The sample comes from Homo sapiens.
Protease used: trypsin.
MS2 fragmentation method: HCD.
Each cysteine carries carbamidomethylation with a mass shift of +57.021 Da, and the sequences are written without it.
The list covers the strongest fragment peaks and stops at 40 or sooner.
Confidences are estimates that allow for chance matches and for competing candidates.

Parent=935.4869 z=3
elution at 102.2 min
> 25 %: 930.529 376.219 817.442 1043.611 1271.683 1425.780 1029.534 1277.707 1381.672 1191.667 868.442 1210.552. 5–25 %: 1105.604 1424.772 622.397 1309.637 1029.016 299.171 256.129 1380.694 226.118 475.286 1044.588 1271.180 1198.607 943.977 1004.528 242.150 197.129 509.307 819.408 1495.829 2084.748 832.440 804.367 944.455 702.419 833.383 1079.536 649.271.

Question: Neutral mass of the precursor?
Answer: In daltons, 2803.439, from (m/z − 1.00728) × 3.

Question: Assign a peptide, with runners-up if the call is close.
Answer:
#1 AINPLLDDDDQVAFSFILDNIVTQK, 99%

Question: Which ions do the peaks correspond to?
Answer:
299.171 → b3
376.219 → y3
475.286 → y4
509.307 → b5
622.397 → b6
702.419 → y6
817.442 → y7
930.529 → y8
1043.611 → y9
1210.552 → b11
1277.707 → y11
1309.637 → b12
1424.772 → y12
1495.829 → y13